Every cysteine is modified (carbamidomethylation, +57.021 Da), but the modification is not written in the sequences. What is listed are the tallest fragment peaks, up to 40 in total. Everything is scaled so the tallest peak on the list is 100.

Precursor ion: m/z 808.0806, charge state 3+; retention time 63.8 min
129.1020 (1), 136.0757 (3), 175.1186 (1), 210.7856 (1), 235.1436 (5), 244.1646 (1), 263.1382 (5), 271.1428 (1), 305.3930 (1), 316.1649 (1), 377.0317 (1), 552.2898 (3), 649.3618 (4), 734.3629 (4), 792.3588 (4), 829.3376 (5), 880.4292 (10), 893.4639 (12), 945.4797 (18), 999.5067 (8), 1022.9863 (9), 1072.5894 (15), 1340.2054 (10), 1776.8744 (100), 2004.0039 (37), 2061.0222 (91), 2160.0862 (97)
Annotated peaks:
  136.0757 Y immonium
  175.1186 y1
  235.1436 a2
  263.1382 b2
  880.4292 y15-NH3++
  893.4639 y7
  945.4797 y16++
  1776.8744 y15
  2004.0039 y17
  2061.0222 y18
  2160.0862 y19
First choice: VYVGNLPSGIREEDLETEFVR - very likely
Modifications: none
Calculated mass: 2421.2176 Da
Precursor error: +1.0 ppm
Cleavages seen: 7 of 20
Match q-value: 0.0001
Protein match: Uncharacterized protein (CHLRE_17g712000v5, A8JDG6)

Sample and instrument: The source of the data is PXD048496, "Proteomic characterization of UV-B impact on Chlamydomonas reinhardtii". The biological material was derived from Chlamydomonas reinhardtii. Sample details: material: cells, membrane-enriched pellet; treatment: control (UV-B blocked); time: 16 h; medium: High Salt Medium. The enzyme used for digestion was trypsin. The peptides were measured on Q Exactive HF.